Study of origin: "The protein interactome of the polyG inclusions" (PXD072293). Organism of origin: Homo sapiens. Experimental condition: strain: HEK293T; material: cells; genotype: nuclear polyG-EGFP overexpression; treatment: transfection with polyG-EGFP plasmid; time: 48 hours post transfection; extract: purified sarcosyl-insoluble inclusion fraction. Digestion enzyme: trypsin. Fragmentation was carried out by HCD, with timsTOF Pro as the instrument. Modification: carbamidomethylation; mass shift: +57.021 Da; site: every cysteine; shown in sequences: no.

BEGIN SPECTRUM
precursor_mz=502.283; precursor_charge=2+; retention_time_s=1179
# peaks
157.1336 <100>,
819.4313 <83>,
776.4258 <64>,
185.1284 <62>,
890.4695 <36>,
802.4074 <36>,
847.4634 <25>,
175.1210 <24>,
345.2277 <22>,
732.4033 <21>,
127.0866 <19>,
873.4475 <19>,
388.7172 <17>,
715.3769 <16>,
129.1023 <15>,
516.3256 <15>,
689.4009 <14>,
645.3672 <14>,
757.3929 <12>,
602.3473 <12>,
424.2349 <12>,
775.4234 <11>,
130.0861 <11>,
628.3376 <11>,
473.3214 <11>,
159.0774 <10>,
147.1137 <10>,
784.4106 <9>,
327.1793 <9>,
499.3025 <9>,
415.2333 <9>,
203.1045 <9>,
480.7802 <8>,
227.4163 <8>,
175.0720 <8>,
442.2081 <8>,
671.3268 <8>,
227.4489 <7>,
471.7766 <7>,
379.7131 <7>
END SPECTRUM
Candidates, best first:
1) LASSEK(carb)GIR: 0.90
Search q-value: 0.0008
Protein: Ribosomal RNA processing protein 1 homolog B (RRP1B, Q14684)
Position in protein: 16-24
Protein's organism: Homo sapiens
Order not fixed by the main ion series: G7-I8
Matched peaks: 157.1336 = a2; 819.4313 = y7; 185.1284 = b2; 890.4695 = y8; 802.4074 = y7-NH3; 175.1210 = y1; 345.2277 = y3; 732.4033 = y6; 873.4475 = y8-NH3; 715.3769 = y6-NH3; 516.3256 = y4; 645.3672 = y5; 628.3376 = y5-NH3; 159.0774 = int(AS); 499.3025 = y4-NH3; 175.0720 = int(SS)